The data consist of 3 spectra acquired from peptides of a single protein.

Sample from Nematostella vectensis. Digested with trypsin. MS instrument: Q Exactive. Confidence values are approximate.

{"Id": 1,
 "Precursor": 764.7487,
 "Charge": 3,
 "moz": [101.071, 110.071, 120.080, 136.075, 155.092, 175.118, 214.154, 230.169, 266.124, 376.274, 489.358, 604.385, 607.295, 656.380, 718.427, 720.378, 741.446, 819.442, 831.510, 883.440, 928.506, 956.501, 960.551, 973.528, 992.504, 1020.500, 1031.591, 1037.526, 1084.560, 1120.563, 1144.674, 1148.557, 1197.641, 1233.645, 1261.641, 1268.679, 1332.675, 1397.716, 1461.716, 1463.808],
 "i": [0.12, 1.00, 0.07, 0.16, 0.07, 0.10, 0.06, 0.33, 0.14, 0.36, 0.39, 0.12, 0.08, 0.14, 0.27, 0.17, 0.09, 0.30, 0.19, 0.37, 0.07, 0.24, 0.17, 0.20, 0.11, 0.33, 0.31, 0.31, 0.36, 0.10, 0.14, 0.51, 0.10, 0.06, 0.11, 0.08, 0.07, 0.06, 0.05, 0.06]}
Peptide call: (tmt)-M(ox)TELYHQIAELNDIK(tmt) 0.99
Marked peaks: 101.07: Imm-Q | 110.07: Imm-H | 136.08: Imm-Y | 230.17: whole tag | 266.12: HQ internal | 376.27: y1+ | 489.36: y2+ | 604.39: y3+ | 607.30: b3+ | 656.38: b4-CH4SO+ | 718.43: y4+ | 720.38: b4+ | 819.44: b5-CH4SO+ | 831.51: y5+ | 883.44: b5+ | 956.50: b6-CH4SO+ | 960.55: y6+ | 992.50: a6+ | 1020.50: b6+ | 1031.59: y7+ | 1084.56: b7-CH4SO+ | 1120.56: a7+ | 1144.67: y8+ | 1148.56: b7+ | 1197.64: b8-CH4SO+ | 1233.65: a8+ | 1261.64: b8+ | 1268.68: b9-CH4SO+ | 1332.68: b9+ | 1397.72: b10-CH4SO+ | 1461.72: b10+

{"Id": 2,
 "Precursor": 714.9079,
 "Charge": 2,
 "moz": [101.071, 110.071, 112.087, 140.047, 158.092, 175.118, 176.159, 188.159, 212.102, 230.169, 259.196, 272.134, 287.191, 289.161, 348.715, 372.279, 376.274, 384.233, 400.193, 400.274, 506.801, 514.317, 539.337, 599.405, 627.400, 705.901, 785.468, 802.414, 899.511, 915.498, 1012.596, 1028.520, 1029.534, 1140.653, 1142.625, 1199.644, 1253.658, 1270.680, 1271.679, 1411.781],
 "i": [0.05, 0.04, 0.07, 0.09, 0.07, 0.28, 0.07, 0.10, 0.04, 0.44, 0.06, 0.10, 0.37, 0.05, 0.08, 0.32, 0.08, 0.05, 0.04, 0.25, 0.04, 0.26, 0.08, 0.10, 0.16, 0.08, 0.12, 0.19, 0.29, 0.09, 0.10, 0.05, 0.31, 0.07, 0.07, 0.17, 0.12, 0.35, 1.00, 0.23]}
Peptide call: (tmt)-GINISANLQNR 0.99
Marked peaks: 101.07: Imm-Q | 112.09: Imm-R-NH3 | 158.09: y1-NH3+ | 175.12: y1+ | 230.17: whole tag | 259.20: a1+ | 272.13: y2-NH3+ | 287.19: b1+ | 289.16: y2+ | 372.28: a2+ | 400.19: y3-NH3+ | 400.27: b2+ | 514.32: b3+ | 599.41: a4+ | 627.40: b4+ | 705.90: precursor-H2O++ | 785.47: b6+ | 802.41: y7+ | 899.51: b7+ | 915.50: y8+ | 1012.60: b8+ | 1029.53: y9+ | 1140.65: b9+ | 1142.63: y10+

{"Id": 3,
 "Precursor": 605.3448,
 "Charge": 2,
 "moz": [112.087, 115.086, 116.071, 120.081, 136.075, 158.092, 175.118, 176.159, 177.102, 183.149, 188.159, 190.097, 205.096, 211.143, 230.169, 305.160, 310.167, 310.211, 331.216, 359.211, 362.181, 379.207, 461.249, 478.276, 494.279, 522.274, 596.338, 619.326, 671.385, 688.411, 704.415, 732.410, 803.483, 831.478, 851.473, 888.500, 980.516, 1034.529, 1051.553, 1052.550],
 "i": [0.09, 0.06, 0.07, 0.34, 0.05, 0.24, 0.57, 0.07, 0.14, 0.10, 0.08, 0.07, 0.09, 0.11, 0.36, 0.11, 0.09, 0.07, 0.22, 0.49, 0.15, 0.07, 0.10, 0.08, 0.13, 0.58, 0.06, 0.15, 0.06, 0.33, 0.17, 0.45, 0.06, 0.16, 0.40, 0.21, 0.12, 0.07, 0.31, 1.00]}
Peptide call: (tmt)-EYPIVGFR 0.99
Marked peaks: 112.09: Imm-R-NH3 | 120.08: Imm-F | 136.08: Imm-Y | 158.09: y1-NH3+ | 175.12: y1+ | 177.10: GF-CO internal | 183.15: PI-CO internal | 205.10: GF internal | 211.14: PI internal | 230.17: whole tag | 305.16: y2-NH3+ | 310.21: PIV internal | 331.22: a1+ | 359.21: b1+ | 362.18: y3-NH3+ | 379.21: y3+ | 461.25: y4-NH3+ | 478.28: y4+ | 494.28: a2+ | 522.27: b2+ | 596.34: precursor-H2O++ | 619.33: b3+ | 671.39: y6-NH3+ | 688.41: y6+ | 704.42: a4+ | 732.41: b4+ | 803.48: a5+ | 831.48: b5+ | 851.47: y7+ | 888.50: b6+

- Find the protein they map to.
  Dystrophin (NEMVEDRAFT_v1g105253, A7S5C8).

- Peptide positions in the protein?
  GINISANLQNR (260-270), MTELYHQIAELNDIK (342-356), EYPIVGFR (573-580).

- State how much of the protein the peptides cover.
  Residues covered: 34; residues in the protein: 852; coverage: 4%.